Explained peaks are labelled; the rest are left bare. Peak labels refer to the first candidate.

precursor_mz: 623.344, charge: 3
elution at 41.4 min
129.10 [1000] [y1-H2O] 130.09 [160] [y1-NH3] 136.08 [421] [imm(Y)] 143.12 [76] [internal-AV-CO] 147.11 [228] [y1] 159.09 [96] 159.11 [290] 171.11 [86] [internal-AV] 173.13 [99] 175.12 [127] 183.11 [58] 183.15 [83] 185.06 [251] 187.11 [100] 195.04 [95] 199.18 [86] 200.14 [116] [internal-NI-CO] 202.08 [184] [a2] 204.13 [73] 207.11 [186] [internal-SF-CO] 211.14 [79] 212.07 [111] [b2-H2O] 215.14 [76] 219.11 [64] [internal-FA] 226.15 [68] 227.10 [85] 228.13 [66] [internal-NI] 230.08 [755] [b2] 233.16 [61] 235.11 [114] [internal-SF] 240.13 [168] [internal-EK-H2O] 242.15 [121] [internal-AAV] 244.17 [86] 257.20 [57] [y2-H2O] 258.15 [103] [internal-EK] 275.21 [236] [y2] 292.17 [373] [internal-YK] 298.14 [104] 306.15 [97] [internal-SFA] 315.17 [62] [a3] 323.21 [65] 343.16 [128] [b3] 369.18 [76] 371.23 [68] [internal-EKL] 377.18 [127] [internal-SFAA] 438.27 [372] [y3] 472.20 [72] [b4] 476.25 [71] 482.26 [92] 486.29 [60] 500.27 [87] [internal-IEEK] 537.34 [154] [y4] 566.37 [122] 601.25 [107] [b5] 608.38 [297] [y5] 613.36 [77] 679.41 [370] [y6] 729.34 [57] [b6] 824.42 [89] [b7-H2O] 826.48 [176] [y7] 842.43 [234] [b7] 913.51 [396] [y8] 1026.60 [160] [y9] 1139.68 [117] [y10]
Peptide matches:
- DNIEEKLISFAAVYKK: 99%
Chemical formula: C86H138N20O26; Bonds covered: 14 of 15; Protein match: 40S ribosomal protein S7 (PF3D7_1302800, Q8IET7); Species: Plasmodium falciparum; Neutral mass: 1867.010 Da

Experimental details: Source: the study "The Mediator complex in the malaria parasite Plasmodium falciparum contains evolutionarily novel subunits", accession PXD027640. Organism: Plasmodium falciparum 3D7. Experimental condition: strain: 3D7; genotype: PfMed31 HA-tagged; treatment: bait: PfMed31-HA. Digestion enzyme: trypsin. Mass spectrometer: Q Exactive.